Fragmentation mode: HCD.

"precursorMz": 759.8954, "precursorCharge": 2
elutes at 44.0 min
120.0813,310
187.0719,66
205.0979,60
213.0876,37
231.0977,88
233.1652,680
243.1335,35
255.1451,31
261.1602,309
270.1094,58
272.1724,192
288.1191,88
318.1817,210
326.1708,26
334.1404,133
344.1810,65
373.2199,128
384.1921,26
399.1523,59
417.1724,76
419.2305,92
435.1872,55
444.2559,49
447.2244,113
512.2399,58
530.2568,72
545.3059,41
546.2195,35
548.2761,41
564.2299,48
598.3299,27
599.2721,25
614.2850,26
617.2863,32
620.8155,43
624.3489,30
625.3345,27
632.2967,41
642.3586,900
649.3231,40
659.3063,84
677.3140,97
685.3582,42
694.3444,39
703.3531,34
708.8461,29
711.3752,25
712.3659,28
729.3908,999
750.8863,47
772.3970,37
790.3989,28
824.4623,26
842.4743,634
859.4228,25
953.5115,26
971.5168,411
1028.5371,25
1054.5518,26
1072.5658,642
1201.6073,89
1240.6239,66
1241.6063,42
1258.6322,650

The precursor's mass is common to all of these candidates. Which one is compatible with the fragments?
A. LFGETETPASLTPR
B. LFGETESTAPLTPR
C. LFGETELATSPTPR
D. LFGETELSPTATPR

Answer: D

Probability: 0.99
Matched peaks: imm. F (120.0813); internal-GE (187.0719); internal-FG (205.0979); internal-ET-H2O (213.0876); internal-ET (231.0977); a2 (233.1652); internal-EL (243.1335); y2-NH3 (255.1451); b2 (261.1602); internal-GET-H2O (270.1094); y2 (272.1724); internal-GET (288.1191); b3 (318.1817); internal-TEL-H2O (326.1708); internal-FGE (334.1404); internal-TEL (344.1810); y3 (373.2199); a4 (419.2305); internal-FGET (435.1872); y4 (444.2559); b4 (447.2244); b5-H2O (530.2568); y5 (545.3059); b5 (548.2761); y12-H2O^2+ (620.8155); y6-H2O (624.3489); y6-NH3 (625.3345); y6 (642.3586); a6 (649.3231); b6-H2O (659.3063); b6 (677.3140); y13-H2O^2+ (694.3444); y13^2+ (703.3531); y7-H2O (711.3752); y7-NH3 (712.3659); y7 (729.3908); p-H2O^2+ (750.8863); b7 (790.3989); y8-H2O (824.4623); y8 (842.4743); b8-H2O (859.4228); y9-H2O (953.5115); y9 (971.5168); y10-H2O (1054.5518); y10 (1072.5658); y11 (1201.6073); y12-H2O (1240.6239); y12-NH3 (1241.6063); y12 (1258.6322)